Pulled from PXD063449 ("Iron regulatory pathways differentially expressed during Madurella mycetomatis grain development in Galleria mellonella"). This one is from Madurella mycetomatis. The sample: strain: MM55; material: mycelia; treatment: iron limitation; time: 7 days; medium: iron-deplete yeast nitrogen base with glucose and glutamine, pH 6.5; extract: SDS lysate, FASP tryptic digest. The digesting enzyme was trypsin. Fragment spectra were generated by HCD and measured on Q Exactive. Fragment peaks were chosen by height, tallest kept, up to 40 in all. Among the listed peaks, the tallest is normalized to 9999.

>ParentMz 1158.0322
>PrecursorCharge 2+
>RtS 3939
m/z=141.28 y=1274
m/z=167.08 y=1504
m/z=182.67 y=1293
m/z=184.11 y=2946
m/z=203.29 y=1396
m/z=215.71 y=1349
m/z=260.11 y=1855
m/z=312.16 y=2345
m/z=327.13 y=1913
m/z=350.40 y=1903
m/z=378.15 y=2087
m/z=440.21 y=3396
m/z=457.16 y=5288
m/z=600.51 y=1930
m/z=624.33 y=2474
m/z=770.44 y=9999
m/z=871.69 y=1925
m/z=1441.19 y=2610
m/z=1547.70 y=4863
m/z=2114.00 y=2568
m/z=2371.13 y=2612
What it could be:
- QMMTYLPDSDEYAPVDQIAK, probability 60%
- anything else, probability 40%
Measured neutral mass: 2314.050 Da
Fragment matches: 770.44 = y7, 1547.70 = y14, 440.21 = internal-PVDQ, 624.33 = internal-PVDQIA, 312.16 = internal-PVD, 260.11 = b2